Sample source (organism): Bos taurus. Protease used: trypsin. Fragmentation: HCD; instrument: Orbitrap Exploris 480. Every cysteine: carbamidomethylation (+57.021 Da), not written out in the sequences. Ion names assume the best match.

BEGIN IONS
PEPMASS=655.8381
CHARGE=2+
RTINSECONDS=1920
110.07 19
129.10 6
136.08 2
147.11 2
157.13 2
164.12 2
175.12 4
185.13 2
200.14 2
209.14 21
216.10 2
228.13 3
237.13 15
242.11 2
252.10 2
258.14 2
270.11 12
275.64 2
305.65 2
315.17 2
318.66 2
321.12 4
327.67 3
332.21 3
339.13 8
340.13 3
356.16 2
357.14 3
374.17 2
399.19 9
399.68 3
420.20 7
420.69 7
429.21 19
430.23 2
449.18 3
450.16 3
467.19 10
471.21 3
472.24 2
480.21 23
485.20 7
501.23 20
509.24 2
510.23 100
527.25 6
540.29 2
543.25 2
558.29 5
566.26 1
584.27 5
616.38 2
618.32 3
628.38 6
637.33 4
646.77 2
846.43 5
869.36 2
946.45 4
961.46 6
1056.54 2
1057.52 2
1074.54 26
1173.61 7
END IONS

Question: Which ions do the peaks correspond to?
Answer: 110.07 H immonium, 129.10 y1-H2O, 147.11 y1, 209.14 a2, 237.13 b2, 258.14 y2-H2O, 332.21 b3-H2O, 618.32 y5, 846.43 y7, 961.46 y8, 1056.54 y9-H2O, 1057.52 y9-NH3, 1074.54 y9, 1173.61 y10

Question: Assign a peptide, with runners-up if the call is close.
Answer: HVIDIDRGEEK
Estimated confidence: 99%

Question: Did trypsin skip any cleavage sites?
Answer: Yes: after R7 (1 in all).

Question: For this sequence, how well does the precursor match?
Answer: Taking 655.8386 as the calculated m/z, the error equals -0.7 ppm.

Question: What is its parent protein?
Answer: Aquaporin-4 (AQP4, O77750), residues 300 to 310.

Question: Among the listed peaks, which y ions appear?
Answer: y1, y5, y7, y8, y9 and y10.